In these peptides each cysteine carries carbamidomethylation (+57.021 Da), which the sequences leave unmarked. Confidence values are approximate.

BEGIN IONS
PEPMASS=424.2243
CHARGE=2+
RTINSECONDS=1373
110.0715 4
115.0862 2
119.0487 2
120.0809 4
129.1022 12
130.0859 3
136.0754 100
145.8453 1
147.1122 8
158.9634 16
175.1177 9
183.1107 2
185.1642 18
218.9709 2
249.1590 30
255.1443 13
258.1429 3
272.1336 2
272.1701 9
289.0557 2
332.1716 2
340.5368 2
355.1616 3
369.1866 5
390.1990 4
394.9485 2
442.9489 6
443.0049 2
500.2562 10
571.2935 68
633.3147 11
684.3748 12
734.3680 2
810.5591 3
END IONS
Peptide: YLANNPR (0.99)
Monoisotopic mass: 846.4348 Da
From protein: Benzoyl-CoA reductase, subunit C (HMPREF9195_01437, A0AA87NRR8)
Position in protein: 13-19
Order taken from the database: none
What each peak is: 136.0754 (immonium Y), 175.1177 (y1), 249.1590 (a2), 255.1443 (y2-17), 272.1701 (y2), 369.1866 (y3-17), 500.2562 (y4), 571.2935 (y5), 684.3748 (y6)

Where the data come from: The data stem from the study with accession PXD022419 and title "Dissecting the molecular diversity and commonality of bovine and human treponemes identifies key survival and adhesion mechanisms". Sample conditions: material: cell pellet. The sample was digested using trypsin. Acquisition instrument: Q Exactive.